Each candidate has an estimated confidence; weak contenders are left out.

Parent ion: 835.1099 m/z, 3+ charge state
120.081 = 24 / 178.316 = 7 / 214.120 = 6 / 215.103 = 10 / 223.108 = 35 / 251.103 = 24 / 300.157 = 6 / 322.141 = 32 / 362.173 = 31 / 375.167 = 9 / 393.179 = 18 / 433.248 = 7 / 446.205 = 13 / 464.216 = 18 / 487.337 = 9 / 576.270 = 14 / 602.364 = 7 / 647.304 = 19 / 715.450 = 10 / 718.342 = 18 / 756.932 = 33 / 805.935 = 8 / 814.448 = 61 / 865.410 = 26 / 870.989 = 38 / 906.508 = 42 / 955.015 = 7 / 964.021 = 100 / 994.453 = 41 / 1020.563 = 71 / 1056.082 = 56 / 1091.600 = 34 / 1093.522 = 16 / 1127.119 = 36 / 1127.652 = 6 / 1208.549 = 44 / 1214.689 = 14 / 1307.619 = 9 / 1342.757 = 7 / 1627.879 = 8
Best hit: SYAAAIDALN(deam)GLQSNAQVIDAIRK
Estimated probability: 99%
Mods: deamidation on N10; Molecular formula: C108H179N31O37; Precursor mass error: +0.0 ppm; Share of listed intensity explained: 73%; Bond coverage: 15 of 23; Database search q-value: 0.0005
Ion assignments: y4 at 487.337 | y5 at 602.364 | y6 at 715.450 | y10 at 1127.652 | y11 at 1214.689 | y12 at 1342.757 | y14^2+ at 756.932 | y15 at 1627.879 | y15^2+ at 814.448 | y16^2+ at 870.989 | y17^2+ at 906.508 | y18^2+ at 964.021 | y19^2+ at 1020.563 | y20^2+ at 1056.082 | y21^2+ at 1091.600 | y22^2+ at 1127.119 | b2 at 251.103 | b3 at 322.141 | b4 at 393.179 | b5 at 464.216 | y15-17^2+ at 805.935 | y18-18^2+ at 955.015 | b4-18 at 375.167 | b5-18 at 446.205 | a2 at 223.108 | int. AAA at 214.120 | int. AID at 300.157

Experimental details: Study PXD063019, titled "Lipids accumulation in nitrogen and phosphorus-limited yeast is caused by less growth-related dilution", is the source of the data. Organisms in this study: Yarrowia lipolytica and Rhodotorula toruloides. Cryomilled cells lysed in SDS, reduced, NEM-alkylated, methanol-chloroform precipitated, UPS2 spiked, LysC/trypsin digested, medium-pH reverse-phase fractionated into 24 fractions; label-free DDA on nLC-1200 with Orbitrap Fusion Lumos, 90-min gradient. Sample conditions: strain: IFO0880; material: cells; method: label-free data-dependent acquisition, Orbitrap Fusion Lumos. Digest: trypsin. The spectra were recorded with HCD fragmentation.